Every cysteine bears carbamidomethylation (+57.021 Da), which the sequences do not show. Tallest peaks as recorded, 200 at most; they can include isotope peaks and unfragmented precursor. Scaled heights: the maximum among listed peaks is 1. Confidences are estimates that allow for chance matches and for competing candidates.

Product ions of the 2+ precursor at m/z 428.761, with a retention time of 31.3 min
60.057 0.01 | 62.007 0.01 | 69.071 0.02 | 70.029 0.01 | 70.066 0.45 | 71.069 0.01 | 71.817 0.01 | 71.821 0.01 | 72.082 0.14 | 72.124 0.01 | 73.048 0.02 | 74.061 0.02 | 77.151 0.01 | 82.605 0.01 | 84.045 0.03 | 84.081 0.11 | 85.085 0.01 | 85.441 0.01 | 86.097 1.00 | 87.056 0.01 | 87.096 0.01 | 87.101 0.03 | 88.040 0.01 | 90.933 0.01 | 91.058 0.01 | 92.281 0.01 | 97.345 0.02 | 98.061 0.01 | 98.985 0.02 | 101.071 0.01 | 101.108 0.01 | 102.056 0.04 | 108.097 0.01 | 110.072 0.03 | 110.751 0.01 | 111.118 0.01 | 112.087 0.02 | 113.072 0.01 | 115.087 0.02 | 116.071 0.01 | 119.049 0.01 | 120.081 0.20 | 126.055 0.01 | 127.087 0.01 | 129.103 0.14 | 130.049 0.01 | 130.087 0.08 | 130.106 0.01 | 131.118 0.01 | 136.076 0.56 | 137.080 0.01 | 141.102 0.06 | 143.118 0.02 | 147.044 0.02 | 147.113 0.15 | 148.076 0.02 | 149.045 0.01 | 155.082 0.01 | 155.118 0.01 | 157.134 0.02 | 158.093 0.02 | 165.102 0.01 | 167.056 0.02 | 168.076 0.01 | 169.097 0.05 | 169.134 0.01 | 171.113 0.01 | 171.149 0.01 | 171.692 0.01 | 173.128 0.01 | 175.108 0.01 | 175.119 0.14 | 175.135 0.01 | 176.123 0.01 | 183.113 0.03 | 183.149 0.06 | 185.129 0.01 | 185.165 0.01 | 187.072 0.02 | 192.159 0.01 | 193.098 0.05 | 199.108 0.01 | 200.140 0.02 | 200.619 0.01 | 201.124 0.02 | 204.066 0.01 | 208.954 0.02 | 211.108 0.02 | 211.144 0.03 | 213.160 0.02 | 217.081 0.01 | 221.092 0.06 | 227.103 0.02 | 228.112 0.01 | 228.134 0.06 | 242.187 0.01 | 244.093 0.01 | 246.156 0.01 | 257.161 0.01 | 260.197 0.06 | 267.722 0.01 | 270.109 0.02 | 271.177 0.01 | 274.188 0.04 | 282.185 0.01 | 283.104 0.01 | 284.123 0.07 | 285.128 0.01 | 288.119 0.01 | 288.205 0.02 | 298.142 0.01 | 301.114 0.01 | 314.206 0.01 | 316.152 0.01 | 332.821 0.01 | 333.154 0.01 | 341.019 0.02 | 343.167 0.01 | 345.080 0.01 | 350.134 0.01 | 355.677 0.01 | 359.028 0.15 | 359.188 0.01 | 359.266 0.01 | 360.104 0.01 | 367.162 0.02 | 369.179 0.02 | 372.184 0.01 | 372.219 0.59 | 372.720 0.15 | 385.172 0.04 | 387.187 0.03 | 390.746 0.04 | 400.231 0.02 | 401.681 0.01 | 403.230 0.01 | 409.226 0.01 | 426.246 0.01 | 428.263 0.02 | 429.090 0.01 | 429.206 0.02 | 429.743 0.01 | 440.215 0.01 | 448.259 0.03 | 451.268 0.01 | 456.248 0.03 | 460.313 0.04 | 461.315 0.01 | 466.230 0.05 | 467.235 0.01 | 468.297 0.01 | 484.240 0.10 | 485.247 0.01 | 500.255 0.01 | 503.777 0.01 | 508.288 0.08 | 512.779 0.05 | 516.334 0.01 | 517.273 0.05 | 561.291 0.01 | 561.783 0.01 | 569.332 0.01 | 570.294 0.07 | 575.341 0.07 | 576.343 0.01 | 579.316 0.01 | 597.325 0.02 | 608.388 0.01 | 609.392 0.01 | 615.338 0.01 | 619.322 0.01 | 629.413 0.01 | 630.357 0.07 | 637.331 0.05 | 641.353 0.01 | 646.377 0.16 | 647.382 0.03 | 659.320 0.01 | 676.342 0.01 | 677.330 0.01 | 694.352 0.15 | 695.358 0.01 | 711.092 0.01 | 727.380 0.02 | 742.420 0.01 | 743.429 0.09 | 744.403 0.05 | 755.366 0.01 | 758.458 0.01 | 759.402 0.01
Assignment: LPADTVIK [99%]
Mods: none
Chemical formula: C39H69N9O12
Monoisotopic mass: 855.5066 Da
Matched intensity: 57%
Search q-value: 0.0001
Neutral mass: 855.507 Da
Stretches of unproven order: none
Fragment assignments: immonium P (70.066); immonium P M+1 (71.069); immonium V (72.082); immonium T (74.061); immonium K-NH3 (84.081); immonium K-NH3 M+1 (85.085); immonium L/I (86.097); immonium L/I M+1 (87.101); immonium D (88.040); immonium K (101.108); y1-H2O (129.103); y1-NH3 (130.087); y1-H2O M+1 (130.106); internal PA-CO (141.102); y1 (147.113); internal PA (169.097); internal TV-CO (173.128); internal TV-H2O (183.113); a2 (183.149); internal VI-CO (185.165); internal AD (187.072); internal TV (201.124); b2 (211.144); internal VI (213.160); internal DT (217.081); y2-H2O (242.187); y2 (260.197); internal ADT-H2O (270.109); b3 (282.185); internal PAD (284.123); internal PAD M+1 (285.128); internal ADT (288.119); internal DTV-H2O (298.142); internal TVI (314.206); internal DTV (316.152); y3 (359.266); y7 2+ (372.219); y7 2+ M+1 (372.720); internal PADT (385.172); internal ADTV (387.187); y4 (460.313); y4 M+1 (461.315); internal PADTV (484.240); internal PADTV M+1 (485.247); a6 (569.332); y5 (575.341); y5 M+1 (576.343); b6-H2O (579.316); b6 (597.325); y6 (646.377); y6 M+1 (647.382); y7 (743.429)
Probable second peptide in the scan: YGEGYLR (2+, m/z 429.21): y1 (175.119); b2 (221.092); y2 (288.205); b3 (350.134); y3 (451.268); y4 (508.288); y5 (637.331); y6 (694.352)

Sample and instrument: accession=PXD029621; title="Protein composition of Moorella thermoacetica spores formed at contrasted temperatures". Organism(s): Moorella thermoacetica ATCC 39073. Experimental condition: strain: ATCC 39073; material: spores; treatment: sporulation at 55 °C; medium: meat liver agar; extract: total spore protein extract. The peptides result from digestion with trypsin. Data were collected with HCD fragmentation on Exactive Plus.